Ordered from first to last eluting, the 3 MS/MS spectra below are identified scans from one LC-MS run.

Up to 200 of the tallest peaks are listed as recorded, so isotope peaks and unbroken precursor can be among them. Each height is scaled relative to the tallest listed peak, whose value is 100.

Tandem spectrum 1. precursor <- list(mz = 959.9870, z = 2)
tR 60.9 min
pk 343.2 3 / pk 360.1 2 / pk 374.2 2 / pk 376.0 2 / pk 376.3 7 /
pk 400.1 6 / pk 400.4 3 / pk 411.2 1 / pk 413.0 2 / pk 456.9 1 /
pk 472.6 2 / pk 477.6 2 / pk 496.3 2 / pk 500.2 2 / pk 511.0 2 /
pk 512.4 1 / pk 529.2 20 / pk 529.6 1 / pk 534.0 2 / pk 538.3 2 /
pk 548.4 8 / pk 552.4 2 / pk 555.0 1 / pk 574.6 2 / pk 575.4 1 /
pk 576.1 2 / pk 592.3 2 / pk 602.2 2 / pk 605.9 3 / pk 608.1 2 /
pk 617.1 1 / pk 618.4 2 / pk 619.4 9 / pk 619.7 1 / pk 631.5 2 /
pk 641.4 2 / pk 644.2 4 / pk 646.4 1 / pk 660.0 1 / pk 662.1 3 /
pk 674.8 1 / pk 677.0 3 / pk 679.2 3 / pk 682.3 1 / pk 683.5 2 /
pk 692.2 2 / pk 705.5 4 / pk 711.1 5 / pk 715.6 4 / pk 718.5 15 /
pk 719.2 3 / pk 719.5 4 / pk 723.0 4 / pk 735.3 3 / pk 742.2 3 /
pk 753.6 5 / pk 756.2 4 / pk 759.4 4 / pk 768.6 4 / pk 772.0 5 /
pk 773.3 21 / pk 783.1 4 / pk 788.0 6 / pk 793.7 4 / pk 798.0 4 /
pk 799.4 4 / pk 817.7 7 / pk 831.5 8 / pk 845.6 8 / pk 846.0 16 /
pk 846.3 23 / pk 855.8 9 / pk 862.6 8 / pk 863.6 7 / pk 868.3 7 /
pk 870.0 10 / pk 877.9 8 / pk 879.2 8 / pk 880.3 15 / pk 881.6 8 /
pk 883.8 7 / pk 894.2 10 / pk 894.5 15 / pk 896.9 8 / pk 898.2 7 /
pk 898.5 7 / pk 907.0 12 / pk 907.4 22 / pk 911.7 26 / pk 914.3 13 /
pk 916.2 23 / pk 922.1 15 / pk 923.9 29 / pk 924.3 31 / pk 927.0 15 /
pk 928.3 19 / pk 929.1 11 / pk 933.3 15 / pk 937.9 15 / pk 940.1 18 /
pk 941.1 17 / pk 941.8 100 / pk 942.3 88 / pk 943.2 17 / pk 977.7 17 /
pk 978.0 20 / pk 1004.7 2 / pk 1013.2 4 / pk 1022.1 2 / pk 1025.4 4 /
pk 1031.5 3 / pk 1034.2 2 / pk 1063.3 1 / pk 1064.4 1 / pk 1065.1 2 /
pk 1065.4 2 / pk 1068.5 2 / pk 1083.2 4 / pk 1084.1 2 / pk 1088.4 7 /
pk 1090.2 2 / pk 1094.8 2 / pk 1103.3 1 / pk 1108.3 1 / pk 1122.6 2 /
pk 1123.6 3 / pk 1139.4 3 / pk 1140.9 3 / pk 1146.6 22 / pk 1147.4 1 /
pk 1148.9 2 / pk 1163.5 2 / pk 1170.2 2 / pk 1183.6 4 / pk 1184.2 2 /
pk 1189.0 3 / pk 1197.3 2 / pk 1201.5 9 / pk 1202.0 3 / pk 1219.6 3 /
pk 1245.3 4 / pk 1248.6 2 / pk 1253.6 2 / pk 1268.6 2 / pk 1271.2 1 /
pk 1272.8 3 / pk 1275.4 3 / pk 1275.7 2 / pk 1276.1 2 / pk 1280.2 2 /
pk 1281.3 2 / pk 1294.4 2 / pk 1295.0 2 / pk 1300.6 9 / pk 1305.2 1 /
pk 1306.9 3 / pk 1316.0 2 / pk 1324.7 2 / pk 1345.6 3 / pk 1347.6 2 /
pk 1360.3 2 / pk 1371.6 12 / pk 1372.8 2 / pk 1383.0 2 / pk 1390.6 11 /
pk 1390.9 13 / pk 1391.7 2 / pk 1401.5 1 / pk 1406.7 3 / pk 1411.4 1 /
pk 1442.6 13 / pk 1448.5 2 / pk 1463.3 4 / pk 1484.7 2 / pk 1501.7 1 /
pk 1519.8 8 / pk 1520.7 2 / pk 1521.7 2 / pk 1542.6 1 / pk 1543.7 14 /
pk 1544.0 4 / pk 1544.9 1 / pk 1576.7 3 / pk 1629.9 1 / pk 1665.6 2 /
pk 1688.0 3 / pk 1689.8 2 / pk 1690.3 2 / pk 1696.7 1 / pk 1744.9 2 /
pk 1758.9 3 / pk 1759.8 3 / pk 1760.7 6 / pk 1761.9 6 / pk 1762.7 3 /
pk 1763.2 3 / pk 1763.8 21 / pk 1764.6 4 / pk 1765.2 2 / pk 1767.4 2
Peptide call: (tmtpro)-ATAAVLEADEDEGPAR
Confidence in the match: confident
Calculated monoisotopic mass: 1917.9604 Da
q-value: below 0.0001
Source protein: Methionine synthase (KY5_1460c, A0A291Q4M2)
Residues: 900-915
Neutral mass: 1917.959 Da
Annotated peaks:
343.2	y3+ +PAR
529.2	y5+ +EG
644.2	y6+ +D
773.3	y7+ +E
1088.4	y10+ +EAD
1201.5	y11+ +L
1300.6	y12+ +V
1371.6	y13+ +A
1442.6	y14+ +A
1543.7	y15+ +T
376.3	b1+ +(tmtpro)-A
548.4	b3+ +TA
619.4	b4+ +A
718.5	b5+ +V
831.5	b6+ +L
1031.5	b8+ +EA
1146.6	b9+ +D
1390.9	b11+ +ED
1519.8	b12+ +E
1576.7	b13+ +G
1744.9	b15+ +PA
1183.6	y11-H2O+
942.3	y9-NH3+ or b7-H2O+
1520.7	b12+ isotope

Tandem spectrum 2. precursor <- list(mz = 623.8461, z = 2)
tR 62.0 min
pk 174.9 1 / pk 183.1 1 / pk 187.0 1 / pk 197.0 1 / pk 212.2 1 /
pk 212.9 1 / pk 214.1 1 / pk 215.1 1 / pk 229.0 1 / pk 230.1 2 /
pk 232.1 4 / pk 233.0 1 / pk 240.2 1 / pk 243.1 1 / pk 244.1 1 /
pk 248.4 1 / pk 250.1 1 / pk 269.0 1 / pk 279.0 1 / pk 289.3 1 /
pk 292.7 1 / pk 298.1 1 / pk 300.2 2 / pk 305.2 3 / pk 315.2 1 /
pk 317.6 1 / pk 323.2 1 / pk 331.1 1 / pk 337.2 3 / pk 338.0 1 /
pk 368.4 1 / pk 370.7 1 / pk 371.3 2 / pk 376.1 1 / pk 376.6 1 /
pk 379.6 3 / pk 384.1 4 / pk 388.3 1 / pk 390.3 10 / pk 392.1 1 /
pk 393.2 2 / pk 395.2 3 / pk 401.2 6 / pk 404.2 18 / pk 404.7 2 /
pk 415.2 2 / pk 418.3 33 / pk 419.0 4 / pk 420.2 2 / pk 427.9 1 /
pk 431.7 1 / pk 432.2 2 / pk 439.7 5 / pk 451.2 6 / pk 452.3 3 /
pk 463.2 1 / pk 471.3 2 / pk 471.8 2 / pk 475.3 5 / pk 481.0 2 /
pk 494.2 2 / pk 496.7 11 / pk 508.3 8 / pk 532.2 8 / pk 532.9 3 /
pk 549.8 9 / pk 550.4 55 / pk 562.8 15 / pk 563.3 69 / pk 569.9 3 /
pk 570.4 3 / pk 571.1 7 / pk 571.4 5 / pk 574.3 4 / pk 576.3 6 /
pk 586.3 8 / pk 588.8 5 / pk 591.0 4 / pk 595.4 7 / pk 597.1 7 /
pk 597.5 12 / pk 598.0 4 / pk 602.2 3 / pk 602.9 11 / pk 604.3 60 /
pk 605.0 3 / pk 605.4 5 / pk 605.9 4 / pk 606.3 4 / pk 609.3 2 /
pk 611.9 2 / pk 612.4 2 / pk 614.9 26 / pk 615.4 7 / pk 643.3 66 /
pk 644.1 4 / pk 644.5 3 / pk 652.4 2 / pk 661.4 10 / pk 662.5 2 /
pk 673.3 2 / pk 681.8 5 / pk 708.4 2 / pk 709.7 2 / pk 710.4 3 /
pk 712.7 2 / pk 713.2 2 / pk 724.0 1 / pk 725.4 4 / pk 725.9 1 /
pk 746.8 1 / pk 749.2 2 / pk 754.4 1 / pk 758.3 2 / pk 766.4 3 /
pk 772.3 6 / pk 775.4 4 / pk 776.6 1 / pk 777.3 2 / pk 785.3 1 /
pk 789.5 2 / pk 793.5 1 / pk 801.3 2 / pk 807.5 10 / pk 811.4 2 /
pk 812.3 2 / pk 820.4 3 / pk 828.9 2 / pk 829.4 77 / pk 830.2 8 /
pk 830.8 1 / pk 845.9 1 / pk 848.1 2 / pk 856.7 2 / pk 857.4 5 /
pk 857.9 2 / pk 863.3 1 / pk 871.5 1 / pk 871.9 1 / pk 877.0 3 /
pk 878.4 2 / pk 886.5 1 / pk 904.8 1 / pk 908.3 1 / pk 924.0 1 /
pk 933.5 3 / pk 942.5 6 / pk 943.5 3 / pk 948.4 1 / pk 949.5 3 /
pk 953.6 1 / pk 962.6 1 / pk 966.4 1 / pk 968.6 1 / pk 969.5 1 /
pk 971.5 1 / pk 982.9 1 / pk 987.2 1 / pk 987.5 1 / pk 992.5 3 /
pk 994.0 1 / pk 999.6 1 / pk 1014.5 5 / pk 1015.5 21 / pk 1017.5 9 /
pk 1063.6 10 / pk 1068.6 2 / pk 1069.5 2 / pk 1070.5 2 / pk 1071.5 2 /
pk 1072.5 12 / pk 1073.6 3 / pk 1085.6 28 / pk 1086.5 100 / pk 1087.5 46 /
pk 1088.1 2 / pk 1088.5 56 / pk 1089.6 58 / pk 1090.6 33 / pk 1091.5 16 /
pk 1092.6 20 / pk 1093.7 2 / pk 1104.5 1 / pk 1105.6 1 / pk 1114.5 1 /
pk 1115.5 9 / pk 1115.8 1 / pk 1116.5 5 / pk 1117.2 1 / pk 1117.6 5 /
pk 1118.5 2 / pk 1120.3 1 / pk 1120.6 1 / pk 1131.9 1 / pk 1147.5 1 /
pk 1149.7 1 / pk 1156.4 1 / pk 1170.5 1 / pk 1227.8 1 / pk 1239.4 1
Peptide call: (tmtpro)-LGEGPAWGR
Confidence in the match: confident
Calculated monoisotopic mass: 1245.6791 Da
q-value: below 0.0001
Source protein: Uncharacterized protein (KY5_2769c, A0A291Q8H1)
Residues: 110-118
Neutral mass: 1245.678 Da
Annotated peaks:
232.1	y2+ +GR
643.3	y6+
772.3	y7+ +E
829.4	y8+ +G
475.3	b2+ +(tmtpro)-LG
604.3	b3+ +E
661.4	b4+ +G
1015.5	b7+ +PAW
1072.5	b8+ +G
401.2	y3-NH3+
390.3	a1+
576.3	a3+
418.3	b1+ or y3+
614.9	prec-H2O++
644.1	y6+ isotope
662.5	b4+ isotope
830.2	y8+ isotope
1073.6	b8+ isotope

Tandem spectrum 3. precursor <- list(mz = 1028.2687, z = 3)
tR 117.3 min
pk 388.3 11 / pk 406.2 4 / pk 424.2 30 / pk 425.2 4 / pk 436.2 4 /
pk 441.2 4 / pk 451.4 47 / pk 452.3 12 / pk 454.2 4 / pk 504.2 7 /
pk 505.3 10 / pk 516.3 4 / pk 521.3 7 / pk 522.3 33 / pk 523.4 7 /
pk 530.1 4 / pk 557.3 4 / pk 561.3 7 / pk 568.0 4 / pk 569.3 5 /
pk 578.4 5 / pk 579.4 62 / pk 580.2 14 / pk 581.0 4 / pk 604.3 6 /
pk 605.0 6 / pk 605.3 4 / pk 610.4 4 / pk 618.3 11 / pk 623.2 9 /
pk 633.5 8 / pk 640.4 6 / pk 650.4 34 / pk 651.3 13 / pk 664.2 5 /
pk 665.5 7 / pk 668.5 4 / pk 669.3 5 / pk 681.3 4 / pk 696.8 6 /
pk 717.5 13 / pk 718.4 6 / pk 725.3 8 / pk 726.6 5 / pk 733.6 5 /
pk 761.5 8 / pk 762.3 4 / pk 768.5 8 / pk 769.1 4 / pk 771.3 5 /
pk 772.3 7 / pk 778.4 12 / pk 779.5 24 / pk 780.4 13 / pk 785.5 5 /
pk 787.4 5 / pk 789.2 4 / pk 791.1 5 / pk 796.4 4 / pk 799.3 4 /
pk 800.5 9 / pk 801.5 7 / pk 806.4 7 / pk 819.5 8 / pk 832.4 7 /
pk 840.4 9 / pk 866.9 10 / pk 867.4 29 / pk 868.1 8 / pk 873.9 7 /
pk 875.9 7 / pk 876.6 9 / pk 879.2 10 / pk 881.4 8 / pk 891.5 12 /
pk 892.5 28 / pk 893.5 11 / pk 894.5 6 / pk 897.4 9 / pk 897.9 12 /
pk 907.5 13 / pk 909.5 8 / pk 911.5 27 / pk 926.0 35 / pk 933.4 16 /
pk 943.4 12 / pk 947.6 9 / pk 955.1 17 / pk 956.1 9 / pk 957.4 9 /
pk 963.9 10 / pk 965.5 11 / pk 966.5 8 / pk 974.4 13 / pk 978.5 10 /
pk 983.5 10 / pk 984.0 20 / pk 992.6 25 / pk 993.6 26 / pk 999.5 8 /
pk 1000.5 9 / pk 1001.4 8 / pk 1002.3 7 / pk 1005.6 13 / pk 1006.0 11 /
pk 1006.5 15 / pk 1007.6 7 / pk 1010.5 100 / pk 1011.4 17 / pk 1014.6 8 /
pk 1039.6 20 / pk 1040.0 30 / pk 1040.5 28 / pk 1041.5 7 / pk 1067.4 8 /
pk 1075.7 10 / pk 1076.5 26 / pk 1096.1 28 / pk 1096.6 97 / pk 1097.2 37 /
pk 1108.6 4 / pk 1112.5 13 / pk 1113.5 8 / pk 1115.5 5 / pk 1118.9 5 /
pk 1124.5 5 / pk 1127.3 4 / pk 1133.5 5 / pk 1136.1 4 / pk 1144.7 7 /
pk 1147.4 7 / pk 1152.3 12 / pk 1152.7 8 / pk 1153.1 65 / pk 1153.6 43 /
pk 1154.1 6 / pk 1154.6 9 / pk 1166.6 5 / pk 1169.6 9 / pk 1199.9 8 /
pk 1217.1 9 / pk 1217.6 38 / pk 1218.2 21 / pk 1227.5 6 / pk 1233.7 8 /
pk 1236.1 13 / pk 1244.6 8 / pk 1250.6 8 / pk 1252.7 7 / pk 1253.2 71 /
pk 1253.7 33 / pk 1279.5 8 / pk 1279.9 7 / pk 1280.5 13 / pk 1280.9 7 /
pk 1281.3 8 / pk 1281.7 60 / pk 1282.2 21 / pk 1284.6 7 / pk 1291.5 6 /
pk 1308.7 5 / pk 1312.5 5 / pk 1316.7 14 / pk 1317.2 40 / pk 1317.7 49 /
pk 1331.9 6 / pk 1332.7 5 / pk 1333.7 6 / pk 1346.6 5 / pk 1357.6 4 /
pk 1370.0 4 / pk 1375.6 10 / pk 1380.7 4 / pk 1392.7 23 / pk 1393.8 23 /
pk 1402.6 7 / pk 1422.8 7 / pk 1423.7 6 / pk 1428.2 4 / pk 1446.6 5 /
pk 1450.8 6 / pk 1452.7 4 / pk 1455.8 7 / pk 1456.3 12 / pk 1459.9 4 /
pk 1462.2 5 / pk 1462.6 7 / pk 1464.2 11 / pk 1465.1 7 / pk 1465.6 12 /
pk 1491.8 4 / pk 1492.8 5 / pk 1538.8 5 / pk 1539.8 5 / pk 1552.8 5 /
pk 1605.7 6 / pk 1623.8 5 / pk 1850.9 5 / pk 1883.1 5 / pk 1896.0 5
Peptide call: (tmtpro)-TVLVTGAEGFIGSTLVDLLLEAGAK(tmtpro)
Confidence in the match: confident
Calculated monoisotopic mass: 3081.7822 Da
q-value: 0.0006
Source protein: UDP-glucose 4-epimerase (KY5_5543, A0A291QFT2)
Residues: 20-44
Neutral mass: 3081.784 Da
Annotated peaks:
451.4	y1+ +K(tmtpro)
522.3	y2+ +A
579.4	y3+ +G
650.4	y4+ +A
779.5	y5+ +E
892.5	y6+ +L
1005.6	y7+ +L
1233.7	y9+ +DL
406.2	b1+ +(tmtpro)-T
505.3	b2+ +V
618.3	b3+ +L
717.5	b4+ +V
1075.7	b8+
1392.7	b11+ +GFI
819.5	b14++ +GST
926.0	b16++ +LV
1039.6	b18++ +DL
1096.6	b19++ +L
1153.1	b20++ +L
1217.6	b21++ +E
1253.2	b22++ +A
1281.7	b23++ +G
1317.2	b24++ +A
561.3	y3-H2O+
761.5	y5-H2O+
800.5	b5-H2O+
452.3	y1+ isotope
523.4	y2+ isotope
580.2	y3+ isotope
651.3	y4+ isotope
718.4	b4+ isotope
762.3	y5-H2O+ isotope
780.4	y5+ isotope
893.5	y6+ isotope
1393.8	b11+ isotope

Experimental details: Sample from Streptomyces formicae. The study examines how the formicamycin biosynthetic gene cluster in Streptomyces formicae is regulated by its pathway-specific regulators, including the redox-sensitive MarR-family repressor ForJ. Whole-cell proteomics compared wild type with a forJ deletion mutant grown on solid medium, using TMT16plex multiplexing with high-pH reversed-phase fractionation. Sample conditions: material: whole-cell biomass; medium: SFM agar; time: 5 days growth. Proteins were proteolysed with trypsin. Spectra were acquired by CID fragmentation; the instrument was Orbitrap Eclipse. MS2 resolution: low (0.5 m/z tolerance).